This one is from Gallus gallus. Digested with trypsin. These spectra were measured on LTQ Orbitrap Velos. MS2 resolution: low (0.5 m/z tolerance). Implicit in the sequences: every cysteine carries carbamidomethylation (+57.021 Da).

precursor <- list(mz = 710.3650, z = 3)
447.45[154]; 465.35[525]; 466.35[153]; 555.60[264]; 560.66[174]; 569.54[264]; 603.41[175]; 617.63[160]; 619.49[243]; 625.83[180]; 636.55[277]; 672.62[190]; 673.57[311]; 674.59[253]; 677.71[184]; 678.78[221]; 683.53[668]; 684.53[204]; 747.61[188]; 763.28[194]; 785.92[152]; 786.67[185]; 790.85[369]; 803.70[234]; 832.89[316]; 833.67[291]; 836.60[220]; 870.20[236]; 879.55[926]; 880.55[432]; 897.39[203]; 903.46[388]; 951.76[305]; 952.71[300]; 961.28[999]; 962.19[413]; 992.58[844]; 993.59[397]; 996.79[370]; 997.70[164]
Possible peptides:
* HAAANPGKYNILGTNTIMDK 0.90
Modifications: none; Elemental formula: C92H149N27O29S; Calculated mass: 2128.0735 Da; Precursor error: -0.2 ppm; Intensity explained: 46%; Cleavages seen: 6 of 19; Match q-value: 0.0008; Source protein: Heterogeneous nuclear ribonucleoprotein U (HNRNPU, A0A8V0XYP5); Location: 533-552; Species: Gallus gallus; Precursor neutral mass: 2128.073 Da
Fragment annotation: 879.55 y8, 992.58 y9, 832.89 y15++, 961.28 y18++, 996.79 y19++, 465.35 b5, 619.49 b7, 569.54 b11++, 625.83 b12++, 803.70 b16-H2O++, 466.35 b5 isotope, 880.55 y8 isotope, 993.59 y9 isotope